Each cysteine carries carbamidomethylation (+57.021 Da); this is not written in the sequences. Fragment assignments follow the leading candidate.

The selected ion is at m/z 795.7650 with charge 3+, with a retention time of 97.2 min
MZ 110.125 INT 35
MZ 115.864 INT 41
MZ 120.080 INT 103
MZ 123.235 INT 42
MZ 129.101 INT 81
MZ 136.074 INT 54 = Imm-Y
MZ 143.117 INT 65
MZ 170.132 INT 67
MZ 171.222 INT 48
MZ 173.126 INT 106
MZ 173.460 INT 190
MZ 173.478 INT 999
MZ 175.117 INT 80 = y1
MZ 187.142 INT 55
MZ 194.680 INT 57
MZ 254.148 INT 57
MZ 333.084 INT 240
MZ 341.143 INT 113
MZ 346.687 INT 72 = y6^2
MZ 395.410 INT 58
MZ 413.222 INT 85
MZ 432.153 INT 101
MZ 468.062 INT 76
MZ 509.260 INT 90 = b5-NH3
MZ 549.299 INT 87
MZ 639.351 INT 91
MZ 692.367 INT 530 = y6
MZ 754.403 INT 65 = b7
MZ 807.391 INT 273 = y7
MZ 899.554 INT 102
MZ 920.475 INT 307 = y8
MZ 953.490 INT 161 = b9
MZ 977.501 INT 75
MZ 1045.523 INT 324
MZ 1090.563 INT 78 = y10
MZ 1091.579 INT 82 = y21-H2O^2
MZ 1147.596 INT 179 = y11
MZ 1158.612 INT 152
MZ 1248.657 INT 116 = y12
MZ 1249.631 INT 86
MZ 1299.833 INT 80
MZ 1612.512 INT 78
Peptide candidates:
1. QGLNLLDAQLATGGIIDPIGSYR - probable
Molecular formula: C105H173N29O34 | Error: +1.3 ppm | Backbone bonds with an ion: 9 of 22 | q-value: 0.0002 | Protein match: Epiplakin-like protein (ROHU_003980, A0A498NQT4) | Protein positions: 1339-1361 | Protein's organism: Labeo rohita

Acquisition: Source organism: Labeo rohita. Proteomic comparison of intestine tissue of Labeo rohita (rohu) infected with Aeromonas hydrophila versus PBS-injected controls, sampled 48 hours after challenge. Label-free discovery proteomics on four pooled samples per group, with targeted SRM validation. Sample conditions: material: intestine tissue; treatment: vehicle (PBS injection); time: 48 hours post infection. The peptides result from digestion with trypsin. Spectra were recorded on Orbitrap Fusion using HCD fragmentation.